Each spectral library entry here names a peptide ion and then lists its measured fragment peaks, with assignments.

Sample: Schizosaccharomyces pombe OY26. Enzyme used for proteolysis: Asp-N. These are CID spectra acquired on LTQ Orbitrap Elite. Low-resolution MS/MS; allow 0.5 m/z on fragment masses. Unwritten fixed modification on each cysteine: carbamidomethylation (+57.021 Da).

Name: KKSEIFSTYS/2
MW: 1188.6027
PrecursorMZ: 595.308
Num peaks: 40
237.1 12
257.1 8 b2
269.0 26 y2
318.1 8
334.1 13
352.1 11 y3-H2O
357.0 11
370.2 10 y3
416.6 9
421.3 8
435.0 9
439.2 8
443.3 10
453.0 9
455.4 9
473.3 11 b4
481.4 16
502.1 8
503.1 9
511.0 21
517.1 10
520.2 29
525.0 37
529.0 100
533.9 40
538.2 18
542.9 58 b9^2
552.0 18
568.4 14 b5-H2O
569.3 9
702.5 10
716.4 13 b6-NH3
733.4 57 b6
734.4 18 b6 13C
749.4 14
820.4 22 b7
896.5 9
921.5 49 b8
922.7 17
937.5 11
Match confidence: 99%